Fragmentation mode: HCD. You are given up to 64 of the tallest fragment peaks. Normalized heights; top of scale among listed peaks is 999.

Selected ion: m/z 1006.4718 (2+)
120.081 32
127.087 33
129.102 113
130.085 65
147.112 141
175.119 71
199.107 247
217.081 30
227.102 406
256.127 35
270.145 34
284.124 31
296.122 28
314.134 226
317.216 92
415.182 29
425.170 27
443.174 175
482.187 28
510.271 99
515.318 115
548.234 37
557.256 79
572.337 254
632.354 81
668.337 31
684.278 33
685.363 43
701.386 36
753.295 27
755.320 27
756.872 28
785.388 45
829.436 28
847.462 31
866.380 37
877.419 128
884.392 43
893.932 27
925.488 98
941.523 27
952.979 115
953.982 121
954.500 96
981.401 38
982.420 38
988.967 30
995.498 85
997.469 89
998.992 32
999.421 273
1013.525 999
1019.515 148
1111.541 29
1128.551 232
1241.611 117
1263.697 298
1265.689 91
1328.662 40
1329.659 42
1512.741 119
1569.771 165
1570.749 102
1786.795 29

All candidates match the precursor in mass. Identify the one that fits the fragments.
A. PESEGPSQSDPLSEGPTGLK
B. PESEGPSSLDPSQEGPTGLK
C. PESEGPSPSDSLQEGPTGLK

Choice B, PESEGPSSLDPSQEGPTGLK. b and y ions matched to peaks: 14 for A, 19 for B and 15 for C.

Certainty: 99%
Fragment assignments: y1 147.112 | y3 317.216 | y5 515.318 | y6 572.337 | y7 701.386 | y8 829.436 | y10 1013.525 | y11 1128.551 | y13 1328.662 | y15 1512.741 | y15^2 756.872 | y16 1569.771 | y16^2 785.388 | b2 227.102 | b3 314.134 | b4 443.174 | b7 684.278 | b9 884.392 | b10 999.421 | y1-18 129.102 | y1-17 130.085 | y10-18 995.498 | b3-18 296.122 | b4-18 425.170 | b5-18 482.187 | b8-18 753.295 | b9-18 866.380 | b10-18 981.401 | a2 199.107 | a4 415.182 | precursor-18^2 997.469 | internal ES 217.081 | internal GPT 256.127 | internal EGP 284.124 | y13+i 1329.659